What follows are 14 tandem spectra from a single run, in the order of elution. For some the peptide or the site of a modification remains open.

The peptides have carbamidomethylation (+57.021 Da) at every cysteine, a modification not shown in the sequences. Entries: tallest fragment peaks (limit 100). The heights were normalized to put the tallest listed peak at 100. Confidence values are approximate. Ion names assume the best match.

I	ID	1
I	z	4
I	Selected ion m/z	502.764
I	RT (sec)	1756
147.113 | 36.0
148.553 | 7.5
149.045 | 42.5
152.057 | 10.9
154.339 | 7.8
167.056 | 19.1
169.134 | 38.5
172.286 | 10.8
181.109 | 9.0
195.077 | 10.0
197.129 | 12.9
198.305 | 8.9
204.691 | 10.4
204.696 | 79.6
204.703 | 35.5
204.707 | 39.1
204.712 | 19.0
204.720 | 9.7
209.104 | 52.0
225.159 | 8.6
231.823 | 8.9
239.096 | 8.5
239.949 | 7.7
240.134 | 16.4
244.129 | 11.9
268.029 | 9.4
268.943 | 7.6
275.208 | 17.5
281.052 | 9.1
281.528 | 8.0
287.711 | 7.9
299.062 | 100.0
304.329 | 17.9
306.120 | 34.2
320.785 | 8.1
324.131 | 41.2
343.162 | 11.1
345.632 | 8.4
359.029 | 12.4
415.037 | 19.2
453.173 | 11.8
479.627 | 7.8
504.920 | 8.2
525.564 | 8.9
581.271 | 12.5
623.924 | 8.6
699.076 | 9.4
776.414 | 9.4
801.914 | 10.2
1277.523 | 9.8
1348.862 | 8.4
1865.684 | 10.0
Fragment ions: none made
Best candidate: unknown

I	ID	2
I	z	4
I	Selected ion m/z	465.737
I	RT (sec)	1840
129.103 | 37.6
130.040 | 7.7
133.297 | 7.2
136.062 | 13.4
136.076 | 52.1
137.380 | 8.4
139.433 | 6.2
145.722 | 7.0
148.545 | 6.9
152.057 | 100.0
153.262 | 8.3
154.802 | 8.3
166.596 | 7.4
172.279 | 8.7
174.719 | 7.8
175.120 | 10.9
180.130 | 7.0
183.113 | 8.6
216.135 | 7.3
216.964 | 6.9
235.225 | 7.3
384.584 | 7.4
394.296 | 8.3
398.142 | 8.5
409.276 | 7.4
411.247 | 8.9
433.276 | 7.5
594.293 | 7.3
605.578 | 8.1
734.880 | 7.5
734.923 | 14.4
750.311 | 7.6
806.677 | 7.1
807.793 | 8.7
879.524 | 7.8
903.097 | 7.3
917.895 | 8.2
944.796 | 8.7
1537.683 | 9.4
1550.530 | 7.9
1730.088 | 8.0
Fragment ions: none made
Best candidate: none found

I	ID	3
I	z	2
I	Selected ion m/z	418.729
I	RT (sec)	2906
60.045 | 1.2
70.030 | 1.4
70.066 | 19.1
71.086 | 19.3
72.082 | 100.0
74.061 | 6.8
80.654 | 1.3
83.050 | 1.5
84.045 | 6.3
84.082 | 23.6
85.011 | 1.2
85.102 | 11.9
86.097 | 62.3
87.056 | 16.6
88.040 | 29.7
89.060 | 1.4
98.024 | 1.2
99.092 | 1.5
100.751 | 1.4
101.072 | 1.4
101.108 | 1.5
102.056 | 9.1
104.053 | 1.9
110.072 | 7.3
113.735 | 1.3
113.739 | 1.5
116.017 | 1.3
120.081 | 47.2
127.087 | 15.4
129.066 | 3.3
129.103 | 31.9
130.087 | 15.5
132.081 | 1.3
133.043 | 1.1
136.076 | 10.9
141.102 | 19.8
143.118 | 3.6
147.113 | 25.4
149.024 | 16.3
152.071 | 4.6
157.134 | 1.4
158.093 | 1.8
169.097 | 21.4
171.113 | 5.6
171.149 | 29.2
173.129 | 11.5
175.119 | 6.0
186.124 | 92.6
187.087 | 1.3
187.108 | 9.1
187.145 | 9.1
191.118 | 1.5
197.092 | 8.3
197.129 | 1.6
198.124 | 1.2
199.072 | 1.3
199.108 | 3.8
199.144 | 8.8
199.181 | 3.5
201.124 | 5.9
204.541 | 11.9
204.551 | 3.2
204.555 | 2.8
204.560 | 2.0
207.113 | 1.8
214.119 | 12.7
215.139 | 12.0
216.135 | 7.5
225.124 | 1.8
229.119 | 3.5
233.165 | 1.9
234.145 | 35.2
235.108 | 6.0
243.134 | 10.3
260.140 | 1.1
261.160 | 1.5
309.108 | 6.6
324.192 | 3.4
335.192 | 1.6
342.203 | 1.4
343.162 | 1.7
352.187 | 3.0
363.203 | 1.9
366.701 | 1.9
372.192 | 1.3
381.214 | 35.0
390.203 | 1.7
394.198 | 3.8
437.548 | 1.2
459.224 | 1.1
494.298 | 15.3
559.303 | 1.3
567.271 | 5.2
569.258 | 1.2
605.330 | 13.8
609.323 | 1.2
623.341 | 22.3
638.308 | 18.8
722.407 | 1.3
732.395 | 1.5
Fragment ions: 60.045 (imm S) | 72.082 (imm V) | 84.045 (imm E-H2O) | 84.082 (imm K-NH3) | 86.097 (imm L/I) | 87.056 (a1) | 101.108 (imm K) | 102.056 (imm E) | 120.081 (imm F) | 129.103 (y1-H2O) | 130.087 (y1-NH3) | 147.113 (y1) | 186.124 (a2) | 197.092 (b2-NH3) | 201.124 (internal VE-CO) | 207.113 (internal FS-CO) | 214.119 (b2) | 215.139 (internal EI-CO) | 216.135 (y2-H2O) | 225.124 (internal EI-H2O) | 229.119 (internal VE) | 233.165 (internal IF-CO) | 234.145 (y2) | 235.108 (internal FS) | 243.134 (internal EI) | 261.160 (internal IF) | 324.192 (internal VEI-H2O) | 342.203 (internal VEI) | 343.162 (b3) | 363.203 (y3-H2O) | 372.192 (internal EIF-H2O) | 381.214 (y3) | 390.203 (internal EIF) | 494.298 (y4) | 605.330 (y5-H2O) | 623.341 (y5) | 722.407 (y6)
Best candidate: NVEIFSK
Estimated confidence: 95%
Other candidates: none

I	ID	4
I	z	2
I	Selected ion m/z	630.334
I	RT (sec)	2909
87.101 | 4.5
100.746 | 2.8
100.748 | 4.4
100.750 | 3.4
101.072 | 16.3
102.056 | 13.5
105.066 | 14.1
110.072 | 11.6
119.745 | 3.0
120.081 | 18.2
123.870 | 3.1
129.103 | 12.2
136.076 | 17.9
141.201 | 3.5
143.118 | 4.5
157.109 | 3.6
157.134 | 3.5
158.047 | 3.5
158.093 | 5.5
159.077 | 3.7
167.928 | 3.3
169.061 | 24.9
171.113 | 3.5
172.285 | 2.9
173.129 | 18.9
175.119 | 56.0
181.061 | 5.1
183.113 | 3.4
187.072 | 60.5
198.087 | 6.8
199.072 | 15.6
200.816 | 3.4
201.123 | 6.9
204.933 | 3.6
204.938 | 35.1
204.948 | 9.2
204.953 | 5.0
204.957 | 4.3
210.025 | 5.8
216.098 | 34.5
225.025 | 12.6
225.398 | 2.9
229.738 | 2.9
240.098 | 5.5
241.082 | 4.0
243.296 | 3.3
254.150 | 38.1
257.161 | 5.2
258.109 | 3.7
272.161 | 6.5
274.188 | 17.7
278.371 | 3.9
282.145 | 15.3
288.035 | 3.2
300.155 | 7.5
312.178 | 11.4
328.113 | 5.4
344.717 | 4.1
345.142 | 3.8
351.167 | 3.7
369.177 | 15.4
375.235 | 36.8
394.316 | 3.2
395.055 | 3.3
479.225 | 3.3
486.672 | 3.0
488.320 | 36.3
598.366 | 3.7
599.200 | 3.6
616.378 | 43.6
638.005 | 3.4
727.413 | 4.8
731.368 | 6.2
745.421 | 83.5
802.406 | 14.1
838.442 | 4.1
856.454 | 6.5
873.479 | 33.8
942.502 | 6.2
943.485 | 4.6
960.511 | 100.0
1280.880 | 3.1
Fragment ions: none made
Best candidate: unassigned

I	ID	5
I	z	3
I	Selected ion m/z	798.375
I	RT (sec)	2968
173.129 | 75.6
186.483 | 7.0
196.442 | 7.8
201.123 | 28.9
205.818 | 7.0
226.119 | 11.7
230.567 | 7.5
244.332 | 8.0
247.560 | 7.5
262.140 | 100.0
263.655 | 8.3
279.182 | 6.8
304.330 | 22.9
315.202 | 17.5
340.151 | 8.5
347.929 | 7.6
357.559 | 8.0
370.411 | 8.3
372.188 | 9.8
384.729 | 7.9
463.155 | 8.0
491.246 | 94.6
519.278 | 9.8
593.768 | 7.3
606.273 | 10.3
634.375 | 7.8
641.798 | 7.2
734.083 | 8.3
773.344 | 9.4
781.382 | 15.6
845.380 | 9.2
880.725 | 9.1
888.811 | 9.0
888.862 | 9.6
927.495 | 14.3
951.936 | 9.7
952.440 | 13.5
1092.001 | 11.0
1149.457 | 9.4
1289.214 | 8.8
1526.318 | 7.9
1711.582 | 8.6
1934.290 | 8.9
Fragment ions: 173.129 (a2) | 201.123 (b2) | 262.140 (y2) | 372.188 (y3-H2O) | 491.246 (y4) | 606.273 (y5) | 781.382 (b7-CH4SO) | 845.380 (b7) | 951.936 (b16++) | 952.440 (b16++ isotope)
Best candidate: SLEPM(ox)RDLIRDECGVDTQDK
Estimated confidence: 90%
Other candidates: none

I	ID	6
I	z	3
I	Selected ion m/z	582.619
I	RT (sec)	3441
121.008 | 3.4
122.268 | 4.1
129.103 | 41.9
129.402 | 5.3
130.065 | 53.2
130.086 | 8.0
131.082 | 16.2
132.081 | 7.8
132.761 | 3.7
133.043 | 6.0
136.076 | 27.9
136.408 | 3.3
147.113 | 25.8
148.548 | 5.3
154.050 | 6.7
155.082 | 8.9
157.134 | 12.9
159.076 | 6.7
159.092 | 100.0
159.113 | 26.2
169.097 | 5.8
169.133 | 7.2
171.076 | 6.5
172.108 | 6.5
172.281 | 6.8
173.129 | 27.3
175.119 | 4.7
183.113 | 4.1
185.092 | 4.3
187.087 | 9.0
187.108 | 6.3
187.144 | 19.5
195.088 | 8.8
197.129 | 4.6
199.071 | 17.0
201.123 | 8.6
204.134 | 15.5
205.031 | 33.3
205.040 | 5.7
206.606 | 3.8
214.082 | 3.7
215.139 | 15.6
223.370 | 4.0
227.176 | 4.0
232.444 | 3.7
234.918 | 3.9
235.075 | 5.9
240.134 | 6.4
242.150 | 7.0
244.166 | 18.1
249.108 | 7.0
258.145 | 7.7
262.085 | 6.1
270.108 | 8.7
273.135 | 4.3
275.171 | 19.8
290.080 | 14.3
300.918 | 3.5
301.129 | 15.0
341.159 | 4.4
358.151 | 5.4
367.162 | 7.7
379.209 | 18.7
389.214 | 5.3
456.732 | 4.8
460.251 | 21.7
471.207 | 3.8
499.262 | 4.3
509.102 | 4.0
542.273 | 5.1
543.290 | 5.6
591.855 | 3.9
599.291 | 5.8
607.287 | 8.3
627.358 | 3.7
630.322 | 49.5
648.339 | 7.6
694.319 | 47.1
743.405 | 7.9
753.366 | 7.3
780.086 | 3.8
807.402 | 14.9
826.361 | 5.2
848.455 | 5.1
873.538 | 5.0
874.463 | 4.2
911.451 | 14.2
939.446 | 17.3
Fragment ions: 129.103 (y1-H2O) | 130.086 (y1-NH3) | 136.076 (imm Y) | 147.113 (y1) | 159.092 (imm W) | 187.108 (y2-NH3) | 204.134 (y2) | 242.150 (b2) | 258.145 (y3-NH3) | 275.171 (y3) | 341.159 (internal PGW) | 358.151 (internal HYG) | 379.209 (b3) | 389.214 (y4) | 460.251 (y5) | 542.273 (b4) | 543.290 (y6-CH4SO) | 599.291 (b5) | 607.287 (y6) | 630.322 (y7-CH4SO) | 694.319 (y7) | 743.405 (y8-CH4SO) | 753.366 (b7) | 807.402 (y8) | 911.451 (a8) | 939.446 (b8)
Best candidate: LQHYGPGWLSM(ox)ANAGK
Estimated confidence: 99%
Other candidates: none

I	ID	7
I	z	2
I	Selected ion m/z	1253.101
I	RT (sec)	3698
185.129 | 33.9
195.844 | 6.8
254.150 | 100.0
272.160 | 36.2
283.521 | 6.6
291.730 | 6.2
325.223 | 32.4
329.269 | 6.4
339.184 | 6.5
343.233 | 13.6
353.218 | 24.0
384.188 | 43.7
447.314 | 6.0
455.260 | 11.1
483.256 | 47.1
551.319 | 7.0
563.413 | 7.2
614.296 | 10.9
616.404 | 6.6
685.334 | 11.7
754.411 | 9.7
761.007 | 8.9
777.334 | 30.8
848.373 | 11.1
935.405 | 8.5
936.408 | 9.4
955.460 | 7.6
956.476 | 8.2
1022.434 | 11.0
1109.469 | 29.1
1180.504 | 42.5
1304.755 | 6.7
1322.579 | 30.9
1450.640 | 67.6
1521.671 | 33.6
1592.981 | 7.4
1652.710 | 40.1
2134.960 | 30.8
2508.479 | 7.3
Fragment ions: 185.129 (b2) | 254.150 (b3-H2O) | 272.160 (b3) | 353.218 (b4-H2O) | 384.188 (internal PTGGA) | 483.256 (internal PTGGAV) | 551.319 (b6-H2O) | 754.411 (b9) | 777.334 (y9) | 848.373 (y10) | 935.405 (y11) | 936.408 (y11 isotope) | 1022.434 (y12) | 1109.469 (y13) | 1180.504 (y14) | 1322.579 (y16) | 1450.640 (y18) | 1521.671 (y19) | 1652.710 (y20) | 2134.960 (y26)
Best candidate: LASVPTGGAVMAGAAAASSSAGGGGGSEEK
Estimated confidence: 90%
Other candidates: none

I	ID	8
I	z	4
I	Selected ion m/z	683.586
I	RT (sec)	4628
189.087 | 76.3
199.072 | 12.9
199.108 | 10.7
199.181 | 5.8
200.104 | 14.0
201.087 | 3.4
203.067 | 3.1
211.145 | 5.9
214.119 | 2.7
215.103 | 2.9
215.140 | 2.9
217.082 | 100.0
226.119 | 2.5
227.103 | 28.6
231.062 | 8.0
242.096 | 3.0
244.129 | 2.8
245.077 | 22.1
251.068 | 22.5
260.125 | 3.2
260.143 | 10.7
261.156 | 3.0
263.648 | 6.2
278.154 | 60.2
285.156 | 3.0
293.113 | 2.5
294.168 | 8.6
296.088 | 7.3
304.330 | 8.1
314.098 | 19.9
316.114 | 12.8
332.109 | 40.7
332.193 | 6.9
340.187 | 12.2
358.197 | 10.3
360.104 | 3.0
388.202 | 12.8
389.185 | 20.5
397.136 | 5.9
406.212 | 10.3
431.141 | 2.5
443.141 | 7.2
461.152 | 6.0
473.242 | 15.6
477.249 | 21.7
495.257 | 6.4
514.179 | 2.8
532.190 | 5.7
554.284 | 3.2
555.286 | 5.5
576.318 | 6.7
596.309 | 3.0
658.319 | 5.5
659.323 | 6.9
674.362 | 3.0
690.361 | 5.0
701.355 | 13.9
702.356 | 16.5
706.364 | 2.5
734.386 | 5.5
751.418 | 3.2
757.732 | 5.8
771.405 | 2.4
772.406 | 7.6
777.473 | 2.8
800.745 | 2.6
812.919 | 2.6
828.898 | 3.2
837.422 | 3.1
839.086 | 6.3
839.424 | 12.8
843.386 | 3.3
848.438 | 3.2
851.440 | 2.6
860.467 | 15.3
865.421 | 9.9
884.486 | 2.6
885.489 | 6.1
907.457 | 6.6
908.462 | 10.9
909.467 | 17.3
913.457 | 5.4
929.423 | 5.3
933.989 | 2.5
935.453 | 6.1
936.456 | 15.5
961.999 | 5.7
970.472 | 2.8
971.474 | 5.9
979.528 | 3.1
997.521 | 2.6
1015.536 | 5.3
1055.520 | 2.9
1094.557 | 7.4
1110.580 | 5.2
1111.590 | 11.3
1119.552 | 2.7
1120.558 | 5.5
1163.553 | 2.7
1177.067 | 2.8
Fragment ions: 189.087 (a2) | 199.072 (b2-H2O) | 200.104 (internal AQ) | 201.087 (internal EA) | 203.067 (internal DD-CO) | 214.119 (internal NV) | 217.082 (b2) | 231.062 (internal DD) | 245.077 (internal DE) | 260.143 (y2-H2O) | 278.154 (y2) | 285.156 (internal GLN) | 314.098 (b3-H2O) | 316.114 (internal DEA) | 332.109 (b3) | 360.104 (internal DDE) | 388.202 (y3-H2O) | 389.185 (y3-NH3) | 406.212 (y3) | 431.141 (internal DDEA) | 443.141 (b4-H2O) | 461.152 (b4) | 477.249 (y4) | 514.179 (b5-H2O) | 532.190 (b5) | 576.318 (y5) | 690.361 (y6) | 757.732 (y20+++) | 800.745 (y21+++) | 839.086 (y22+++) | 839.424 (y22+++ isotope) | 860.467 (y8) | 908.462 (y16++) | 1163.553 (b21++)
Best candidate: TDDEAVEREEEAIRLDGLNVAQMK
Estimated confidence: 90%
Other candidates: none
Likely interfering peptide: RHPYFYAPELLYYANK [z=3] - 261.156 (y2) | 294.168 (b2) | 332.193 (y3) | 495.257 (y4) | 554.284 (b4) | 658.319 (y5) | 701.355 (b5) | 771.405 (y6) | 884.486 (y7) | 935.453 (b7) | 1110.580 (y9)

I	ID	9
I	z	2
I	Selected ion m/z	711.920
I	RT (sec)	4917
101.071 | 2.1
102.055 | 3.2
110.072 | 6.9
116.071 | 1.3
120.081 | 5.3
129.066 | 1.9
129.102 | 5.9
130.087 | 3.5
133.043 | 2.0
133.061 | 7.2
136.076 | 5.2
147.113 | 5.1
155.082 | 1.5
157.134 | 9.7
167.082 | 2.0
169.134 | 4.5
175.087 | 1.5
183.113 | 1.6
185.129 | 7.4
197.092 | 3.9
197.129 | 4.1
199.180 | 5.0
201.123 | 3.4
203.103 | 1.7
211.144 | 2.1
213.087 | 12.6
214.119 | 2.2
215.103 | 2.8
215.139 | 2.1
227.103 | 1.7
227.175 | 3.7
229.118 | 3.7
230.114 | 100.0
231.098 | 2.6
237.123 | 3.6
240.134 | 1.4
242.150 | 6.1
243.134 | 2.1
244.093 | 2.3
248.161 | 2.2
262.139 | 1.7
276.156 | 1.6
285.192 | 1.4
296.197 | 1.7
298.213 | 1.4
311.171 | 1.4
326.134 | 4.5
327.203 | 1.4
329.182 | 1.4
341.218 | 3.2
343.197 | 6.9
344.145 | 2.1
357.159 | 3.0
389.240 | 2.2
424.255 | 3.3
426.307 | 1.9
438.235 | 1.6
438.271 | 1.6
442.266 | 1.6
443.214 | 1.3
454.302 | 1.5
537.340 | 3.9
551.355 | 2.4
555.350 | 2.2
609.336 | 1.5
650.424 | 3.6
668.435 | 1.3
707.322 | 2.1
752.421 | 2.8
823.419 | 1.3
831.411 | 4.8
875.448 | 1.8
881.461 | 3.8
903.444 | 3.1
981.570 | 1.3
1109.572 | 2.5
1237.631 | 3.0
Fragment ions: none made
Best candidate: no peptide assigned

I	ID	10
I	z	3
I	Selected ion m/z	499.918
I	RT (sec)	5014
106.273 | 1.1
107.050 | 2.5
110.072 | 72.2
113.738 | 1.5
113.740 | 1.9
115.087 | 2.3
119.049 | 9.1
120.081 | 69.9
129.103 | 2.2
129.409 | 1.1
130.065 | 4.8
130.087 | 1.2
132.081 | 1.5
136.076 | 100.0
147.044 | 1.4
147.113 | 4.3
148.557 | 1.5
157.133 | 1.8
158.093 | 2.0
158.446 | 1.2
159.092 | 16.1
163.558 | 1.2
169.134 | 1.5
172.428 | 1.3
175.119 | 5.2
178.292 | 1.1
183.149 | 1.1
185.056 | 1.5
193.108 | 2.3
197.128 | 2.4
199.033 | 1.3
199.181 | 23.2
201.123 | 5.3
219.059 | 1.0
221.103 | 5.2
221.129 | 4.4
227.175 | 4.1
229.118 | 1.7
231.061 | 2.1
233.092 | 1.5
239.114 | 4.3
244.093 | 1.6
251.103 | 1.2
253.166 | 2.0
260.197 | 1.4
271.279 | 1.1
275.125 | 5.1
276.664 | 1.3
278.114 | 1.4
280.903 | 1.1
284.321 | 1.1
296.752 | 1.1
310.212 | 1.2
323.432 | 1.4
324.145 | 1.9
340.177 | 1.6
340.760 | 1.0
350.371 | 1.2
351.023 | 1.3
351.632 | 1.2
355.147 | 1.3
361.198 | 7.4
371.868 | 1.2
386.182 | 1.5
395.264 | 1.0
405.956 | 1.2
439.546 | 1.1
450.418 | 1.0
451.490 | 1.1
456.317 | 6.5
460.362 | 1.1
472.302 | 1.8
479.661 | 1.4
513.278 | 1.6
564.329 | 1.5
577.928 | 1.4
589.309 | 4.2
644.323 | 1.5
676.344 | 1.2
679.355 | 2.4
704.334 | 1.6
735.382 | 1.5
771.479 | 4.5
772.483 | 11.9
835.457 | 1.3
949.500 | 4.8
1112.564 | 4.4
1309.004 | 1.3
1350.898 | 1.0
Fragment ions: none made
Best candidate: not identified

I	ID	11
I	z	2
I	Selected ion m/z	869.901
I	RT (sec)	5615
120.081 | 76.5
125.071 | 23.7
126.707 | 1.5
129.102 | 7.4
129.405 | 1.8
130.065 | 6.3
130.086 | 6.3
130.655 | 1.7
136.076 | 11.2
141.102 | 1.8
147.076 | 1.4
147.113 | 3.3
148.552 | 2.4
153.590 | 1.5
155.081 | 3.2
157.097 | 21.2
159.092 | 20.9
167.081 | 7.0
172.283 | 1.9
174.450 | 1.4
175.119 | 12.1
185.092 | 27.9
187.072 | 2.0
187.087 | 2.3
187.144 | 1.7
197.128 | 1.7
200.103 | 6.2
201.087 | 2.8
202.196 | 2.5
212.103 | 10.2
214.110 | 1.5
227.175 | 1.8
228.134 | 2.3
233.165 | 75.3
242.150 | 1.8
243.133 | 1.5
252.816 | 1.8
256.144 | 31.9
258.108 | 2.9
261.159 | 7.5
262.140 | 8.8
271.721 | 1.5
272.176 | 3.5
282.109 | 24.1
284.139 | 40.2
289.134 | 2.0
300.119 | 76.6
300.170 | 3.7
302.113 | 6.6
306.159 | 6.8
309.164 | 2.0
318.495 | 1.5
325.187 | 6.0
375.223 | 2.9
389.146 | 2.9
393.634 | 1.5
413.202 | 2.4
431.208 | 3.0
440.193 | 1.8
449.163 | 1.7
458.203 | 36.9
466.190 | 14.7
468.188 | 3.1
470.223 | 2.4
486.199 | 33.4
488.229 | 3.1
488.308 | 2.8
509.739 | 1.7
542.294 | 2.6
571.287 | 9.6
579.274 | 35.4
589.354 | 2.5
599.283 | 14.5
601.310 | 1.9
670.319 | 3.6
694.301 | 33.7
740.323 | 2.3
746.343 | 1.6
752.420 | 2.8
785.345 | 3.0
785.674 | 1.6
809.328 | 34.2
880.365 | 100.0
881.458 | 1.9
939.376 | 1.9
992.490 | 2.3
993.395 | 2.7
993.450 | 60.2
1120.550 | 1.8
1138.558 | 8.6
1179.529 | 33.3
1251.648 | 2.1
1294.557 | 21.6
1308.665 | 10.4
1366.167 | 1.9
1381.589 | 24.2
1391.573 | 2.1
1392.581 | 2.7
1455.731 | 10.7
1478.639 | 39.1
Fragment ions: 120.081 (imm F) | 157.097 (internal PS-CO) | 159.092 (imm W) | 167.081 (internal PS-H2O) | 175.119 (y1) | 185.092 (internal PS) | 187.072 (internal AD) | 233.165 (a2) | 261.159 (b2) | 272.176 (internal WL-CO) | 282.109 (internal PSD-H2O) | 289.134 (y2-NH3) | 300.119 (internal PSD) | 300.170 (internal WL) | 302.113 (internal DW) | 306.159 (y2) | 389.146 (internal SDW) | 413.202 (internal IPSD) | 449.163 (y3-NH3) | 466.190 (y3) | 486.199 (internal PSDW) | 579.274 (y4) | 599.283 (internal PSDWL) | 670.319 (internal PSDWLA) | 694.301 (y5) | 809.328 (y6) | 880.365 (y7) | 993.450 (y8) | 1179.529 (y9) | 1294.557 (y10) | 1381.589 (y11) | 1478.639 (y12)
Best candidate: FIPSDWLADDICMR
Estimated confidence: 99%
Other candidates: none

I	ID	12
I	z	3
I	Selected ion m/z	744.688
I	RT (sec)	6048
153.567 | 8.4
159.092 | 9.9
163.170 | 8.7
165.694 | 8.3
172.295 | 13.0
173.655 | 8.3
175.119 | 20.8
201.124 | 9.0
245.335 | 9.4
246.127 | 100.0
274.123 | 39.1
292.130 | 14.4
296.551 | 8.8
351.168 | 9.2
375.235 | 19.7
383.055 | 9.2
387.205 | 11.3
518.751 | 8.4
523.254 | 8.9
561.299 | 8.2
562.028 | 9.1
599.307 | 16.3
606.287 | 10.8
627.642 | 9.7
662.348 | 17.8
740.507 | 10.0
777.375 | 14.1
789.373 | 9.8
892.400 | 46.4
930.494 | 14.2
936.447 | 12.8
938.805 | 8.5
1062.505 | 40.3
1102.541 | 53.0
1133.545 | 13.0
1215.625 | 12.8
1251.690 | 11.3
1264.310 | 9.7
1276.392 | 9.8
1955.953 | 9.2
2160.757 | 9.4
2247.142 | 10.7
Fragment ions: 175.119 (y1) | 292.130 (internal YAG) | 375.235 (y3) | 523.254 (b5-H2O) | 561.299 (y5) | 662.348 (y6) | 777.375 (y7) | 789.373 (b7) | 892.400 (y8) | 936.447 (b8) | 1062.505 (y10) | 1133.545 (y11)
Best candidate: EQSPVTFFYAGLDDTADSLR
Estimated confidence: 99%
Other candidates: none

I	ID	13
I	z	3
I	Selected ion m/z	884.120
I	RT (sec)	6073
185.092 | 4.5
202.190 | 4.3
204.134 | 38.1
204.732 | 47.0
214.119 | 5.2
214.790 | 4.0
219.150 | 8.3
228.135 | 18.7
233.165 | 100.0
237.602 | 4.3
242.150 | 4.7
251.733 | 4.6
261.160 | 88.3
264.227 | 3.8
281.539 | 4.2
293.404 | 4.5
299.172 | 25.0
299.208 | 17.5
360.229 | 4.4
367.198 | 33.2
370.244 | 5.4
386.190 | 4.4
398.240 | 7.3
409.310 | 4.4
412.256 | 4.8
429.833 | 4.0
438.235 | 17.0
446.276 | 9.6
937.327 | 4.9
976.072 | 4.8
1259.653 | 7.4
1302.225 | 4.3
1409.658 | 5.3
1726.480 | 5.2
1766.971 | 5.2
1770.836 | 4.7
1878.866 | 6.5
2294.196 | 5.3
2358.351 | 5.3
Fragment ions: 204.134 (y2) | 214.119 (internal VGG) | 228.135 (b2) | 261.160 (y3) | 360.229 (y4) | 367.198 (y7++) | 1259.653 (y24-H2O++) | 2294.196 (y22)
Best candidate: NLESETVKMVAEAYPAALFEPVGGK
Estimated confidence: 35%
Other candidates: none

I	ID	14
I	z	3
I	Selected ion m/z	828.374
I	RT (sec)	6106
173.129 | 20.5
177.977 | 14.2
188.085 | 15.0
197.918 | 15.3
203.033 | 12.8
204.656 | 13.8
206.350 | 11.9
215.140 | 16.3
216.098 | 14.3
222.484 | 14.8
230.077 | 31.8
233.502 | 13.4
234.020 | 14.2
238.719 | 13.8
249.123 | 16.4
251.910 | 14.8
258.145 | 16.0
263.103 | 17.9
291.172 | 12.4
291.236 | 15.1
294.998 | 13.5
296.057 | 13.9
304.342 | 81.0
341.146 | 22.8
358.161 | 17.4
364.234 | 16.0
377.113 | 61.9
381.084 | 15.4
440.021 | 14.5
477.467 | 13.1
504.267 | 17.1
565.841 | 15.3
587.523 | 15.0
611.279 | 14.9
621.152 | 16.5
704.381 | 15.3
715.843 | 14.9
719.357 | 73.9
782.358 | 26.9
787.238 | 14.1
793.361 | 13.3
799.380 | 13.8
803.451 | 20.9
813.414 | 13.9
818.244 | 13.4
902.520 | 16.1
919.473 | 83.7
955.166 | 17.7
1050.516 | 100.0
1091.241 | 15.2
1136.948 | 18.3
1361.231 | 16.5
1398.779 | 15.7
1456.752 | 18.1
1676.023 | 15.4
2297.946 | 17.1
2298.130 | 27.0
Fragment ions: 230.077 (b2) | 258.145 (y2-H2O) | 358.161 (internal DIE) | 377.113 (b3) | 504.267 (y4) | 611.279 (internal PAAQNE) | 719.357 (y6) | 919.473 (y8) | 1050.516 (y9)
Best candidate: DNM(ox)PAAQNEFDAIMSISQDIEK
Estimated confidence: 90%
Other candidates: none

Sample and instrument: Peptides were produced with trypsin as the protease. Instrument of acquisition: Q Exactive.